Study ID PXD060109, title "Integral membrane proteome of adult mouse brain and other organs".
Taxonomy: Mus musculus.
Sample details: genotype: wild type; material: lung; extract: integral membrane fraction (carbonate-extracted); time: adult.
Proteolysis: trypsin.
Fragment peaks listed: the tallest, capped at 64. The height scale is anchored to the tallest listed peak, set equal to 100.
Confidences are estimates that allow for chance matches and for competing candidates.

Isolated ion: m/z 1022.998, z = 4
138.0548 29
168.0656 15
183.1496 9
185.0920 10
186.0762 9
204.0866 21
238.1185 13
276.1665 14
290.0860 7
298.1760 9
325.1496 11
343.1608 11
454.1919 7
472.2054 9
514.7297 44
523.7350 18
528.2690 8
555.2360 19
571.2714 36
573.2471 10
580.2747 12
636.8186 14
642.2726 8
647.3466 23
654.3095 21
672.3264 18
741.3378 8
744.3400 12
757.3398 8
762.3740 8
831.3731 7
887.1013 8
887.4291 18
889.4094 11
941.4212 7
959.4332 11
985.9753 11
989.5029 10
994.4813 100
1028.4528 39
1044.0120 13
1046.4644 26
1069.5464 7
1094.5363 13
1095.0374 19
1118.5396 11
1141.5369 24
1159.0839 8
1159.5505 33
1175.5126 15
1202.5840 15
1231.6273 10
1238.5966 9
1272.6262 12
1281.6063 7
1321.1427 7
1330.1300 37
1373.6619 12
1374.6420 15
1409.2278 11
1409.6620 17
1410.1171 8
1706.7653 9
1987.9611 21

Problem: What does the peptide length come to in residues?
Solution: A total of 39 residues.

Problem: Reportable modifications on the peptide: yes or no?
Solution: Nope.

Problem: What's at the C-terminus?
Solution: Arginine [R].

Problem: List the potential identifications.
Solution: TPVTESESQSLIASPSASETVPIASGESDIENLDNKETR 0.90; alternatively PTVTESESQSLIASPSASETVPIASGESDIENLDNKETR 0.05
The order of two neighbouring residues is in doubt.

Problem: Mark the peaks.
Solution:
  994.4813 y18^2
  1028.4528 b10-18
  1330.1300 y25^2
  1159.5505 b11
  1046.4644 b10
  1141.5369 b11-18
  647.3466 y5
  1987.9611 y18
  1095.0374 y20^2 iso1
  887.4291 y25^3 iso1
  1202.5840 y22^2
  276.1665 y2
  1044.0120 y19^2
  1094.5363 y20^2
  1272.6262 b12
  744.3400 b7
  1373.6619 y26^2
  1118.5396 y9
  889.4094 y16^2
  959.4332 b9
  343.1608 internal NLD
  985.9753 y18-17^2
  185.0920 internal SP
  989.5029 y8
  573.2471 internal PSASET
  1231.6273 y10
  1706.7653 y15
  472.2054 internal DIEN
  298.1760 b3
  762.3740 y6
  887.1013 y25^3
  528.2690 b5
  941.4212 b9-18
  1321.1427 y25-18^2
  1281.6063 y24^2
  831.3731 b8